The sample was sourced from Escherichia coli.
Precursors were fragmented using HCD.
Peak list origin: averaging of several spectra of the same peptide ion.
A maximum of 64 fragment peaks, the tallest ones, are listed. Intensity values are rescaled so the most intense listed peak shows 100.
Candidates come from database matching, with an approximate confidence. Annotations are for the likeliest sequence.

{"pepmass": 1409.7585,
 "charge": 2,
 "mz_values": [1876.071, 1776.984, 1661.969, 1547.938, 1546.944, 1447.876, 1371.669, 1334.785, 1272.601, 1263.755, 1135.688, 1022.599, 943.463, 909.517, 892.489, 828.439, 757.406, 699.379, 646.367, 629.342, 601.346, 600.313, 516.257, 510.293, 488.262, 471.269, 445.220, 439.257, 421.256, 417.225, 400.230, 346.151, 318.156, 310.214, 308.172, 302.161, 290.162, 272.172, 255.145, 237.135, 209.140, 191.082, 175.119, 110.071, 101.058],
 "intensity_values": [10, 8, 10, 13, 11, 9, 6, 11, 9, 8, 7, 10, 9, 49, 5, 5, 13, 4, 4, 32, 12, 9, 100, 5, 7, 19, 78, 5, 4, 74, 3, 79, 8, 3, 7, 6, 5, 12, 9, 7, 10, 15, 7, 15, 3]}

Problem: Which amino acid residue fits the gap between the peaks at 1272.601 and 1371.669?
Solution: For a gap of 99.068, the match is valine (V), with residue mass 99.068.

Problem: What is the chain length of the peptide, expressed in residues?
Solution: 26 residues in total.

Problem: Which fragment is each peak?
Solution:
y1	175.119
y2	272.172
y3	400.230
y4	471.269
y5	600.313
y6	699.379
y8	909.517
y9	1022.599
y10	1135.688
y11	1263.755
y12	1334.785
y13	1447.876
y14	1546.944
y15	1661.969
y16	1776.984
y17	1876.071
b3	346.151
b4	445.220
b5	516.257
b6	629.342
b7	757.406
b8	828.439
b9	943.463
b12	1272.601
b13	1371.669
y2-17	255.145
y8-17	892.489
b2-18	191.082
a3	318.156
a4	417.225
a5	488.262
a6	601.346
HV-28 internal	209.140
HV internal	237.135
HVA internal	308.172
PLV internal	310.214
HVAI internal	421.256
PLVE internal	439.257
PLVEA internal	510.293
PHVAIQ internal	646.367
H immonium	110.071
y14 13C	1547.938

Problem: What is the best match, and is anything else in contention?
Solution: Q[Gln->pyro-Glu]PHVAIQADVDDVLAQLIPLVEAQPR
Probability correct: 0.99

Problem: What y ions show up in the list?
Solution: y1, y2, y3, y4, y5, y6, y8, y9, y10, y11, y12, y13, y14, y15, y16 and y17.